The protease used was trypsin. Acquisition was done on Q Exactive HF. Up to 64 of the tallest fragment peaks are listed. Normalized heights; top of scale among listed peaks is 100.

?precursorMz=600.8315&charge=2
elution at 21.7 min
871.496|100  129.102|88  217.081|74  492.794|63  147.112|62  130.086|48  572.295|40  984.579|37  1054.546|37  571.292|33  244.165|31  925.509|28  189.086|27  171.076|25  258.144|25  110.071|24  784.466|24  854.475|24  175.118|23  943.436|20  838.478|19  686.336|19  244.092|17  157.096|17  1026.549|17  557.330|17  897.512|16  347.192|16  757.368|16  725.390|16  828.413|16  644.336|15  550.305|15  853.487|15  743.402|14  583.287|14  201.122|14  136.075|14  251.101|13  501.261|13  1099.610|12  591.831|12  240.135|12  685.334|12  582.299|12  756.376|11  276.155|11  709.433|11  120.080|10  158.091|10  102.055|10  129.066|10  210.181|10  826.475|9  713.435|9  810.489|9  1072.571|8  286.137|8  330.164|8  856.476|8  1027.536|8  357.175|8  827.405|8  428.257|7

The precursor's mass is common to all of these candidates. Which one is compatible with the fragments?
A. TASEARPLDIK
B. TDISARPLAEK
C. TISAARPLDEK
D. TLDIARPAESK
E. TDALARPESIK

Choice B (TDISARPLAEK). For the b and y ions, the match counts are 4 for A, 17 for B, 7 for C, 7 for D and 8 for E.

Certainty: 99%
Labelled peaks: 102.055 -> immonium E; 129.102 -> y1-H2O; 130.086 -> y1-NH3; 147.112 -> y1; 189.086 -> a2; 201.122 -> int(IS); 217.081 -> b2; 258.144 -> y2-H2O; 276.155 -> y2; 330.164 -> b3; 347.192 -> y3; 492.794 -> y9²⁺; 550.305 -> y10²⁺; 557.330 -> y5; 591.831 -> parent-H2O²⁺; 644.336 -> b6; 713.435 -> y6; 784.466 -> y7; 826.475 -> a8; 853.487 -> y8-H2O; 854.475 -> b8; 871.496 -> y8; 897.512 -> a9; 925.509 -> b9; 984.579 -> y9; 1026.549 -> a10; 1054.546 -> b10; 1099.610 -> y10
Further peaks fit a co-eluting peptide: GVVDAANPANNR (2+, m/z 599.30): 157.096 -> b2; 175.118 -> y1; 571.292 -> y5; 685.334 -> y6; 756.376 -> y7; 827.405 -> y8